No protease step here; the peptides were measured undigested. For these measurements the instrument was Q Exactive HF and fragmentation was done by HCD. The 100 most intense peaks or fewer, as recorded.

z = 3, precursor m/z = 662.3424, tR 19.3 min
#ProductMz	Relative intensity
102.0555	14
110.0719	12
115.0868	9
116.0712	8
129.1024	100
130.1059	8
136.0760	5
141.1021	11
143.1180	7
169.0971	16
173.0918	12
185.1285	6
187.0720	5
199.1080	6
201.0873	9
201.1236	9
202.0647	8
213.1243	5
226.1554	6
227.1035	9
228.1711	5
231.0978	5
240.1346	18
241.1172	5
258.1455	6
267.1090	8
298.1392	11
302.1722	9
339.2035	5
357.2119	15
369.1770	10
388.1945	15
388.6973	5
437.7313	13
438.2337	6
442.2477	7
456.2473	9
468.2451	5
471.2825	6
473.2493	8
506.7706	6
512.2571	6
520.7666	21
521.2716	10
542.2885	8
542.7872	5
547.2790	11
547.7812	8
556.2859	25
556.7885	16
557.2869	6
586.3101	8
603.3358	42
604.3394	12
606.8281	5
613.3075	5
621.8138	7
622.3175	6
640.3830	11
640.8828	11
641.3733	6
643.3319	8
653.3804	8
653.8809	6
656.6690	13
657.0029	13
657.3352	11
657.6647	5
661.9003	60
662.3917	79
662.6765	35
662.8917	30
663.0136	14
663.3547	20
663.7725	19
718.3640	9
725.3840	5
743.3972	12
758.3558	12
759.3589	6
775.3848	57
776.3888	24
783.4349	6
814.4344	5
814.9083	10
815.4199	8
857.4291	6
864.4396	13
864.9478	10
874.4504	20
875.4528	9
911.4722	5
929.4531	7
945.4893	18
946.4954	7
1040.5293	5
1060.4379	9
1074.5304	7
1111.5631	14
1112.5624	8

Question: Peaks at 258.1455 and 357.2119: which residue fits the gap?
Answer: Delta = 99.0664; match: valine (V) (residue mass 99.0684).

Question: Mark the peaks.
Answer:
603.3358,y4
302.1722,y4++
718.3640,y5 +D
775.3848,y6 +G
388.1945,y6++
874.4504,y7 +V
437.7313,y7++
945.4893,y8 +A
473.2493,y8++
1074.5304,y9 +E
621.8138,y11++ +PA
814.9083,y14++ +KEE
864.4396,y15++ +V
258.1455,b2 +KE
357.2119,b3 +V
743.3972,b6 +KEE
911.4722,b8 +PA
456.2473,b8++
1040.5293,b9 +E
520.7666,b9++
1111.5631,b10 +A
556.2859,b10++
586.3101,y4-NH3
758.3558,y6-NH3
857.4291,y7-NH3
613.3075,y11-NH3++
240.1346,b2-H2O
241.1172,b2-NH3
339.2035,b3-H2O
725.3840,b6-H2O
512.2571,b9-NH3++
547.2790,b10-H2O++
656.6690,parent-NH3+++
141.1021,internal PA-CO
169.0971,internal PA
173.0918,internal AE-CO
199.1080,internal EP-CO
201.0873,internal AE
227.1035,internal EP
228.1711,internal VK
298.1392,internal EPA
369.1770,internal PAEA
468.2451,internal PAEAV
471.2825,internal WRK
102.0555,imm(E)
388.6973,y6++ M+1
438.2337,y7++ M+1
521.2716,b9++ M+1
547.7812,b10-H2O++ M+1
556.7885,b10++ M+1
557.2869,b10++ M+2
604.3394,y4 M+1
622.3175,y11++ M+1
657.0029,parent-NH3+++ M+1
657.3352,parent-NH3+++ M+2
657.6647,parent-NH3+++ M+3
759.3589,y6-NH3 M+1
776.3888,y6 M+1
864.9478,y15++ M+1
875.4528,y7 M+1
946.4954,y8 M+1
1112.5624,b10 M+1

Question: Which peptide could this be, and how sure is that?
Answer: KEVKEEPAEAVGDWRKN (99%)

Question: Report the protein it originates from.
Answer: Troponin I (B9VJM2), residues 141 to 157.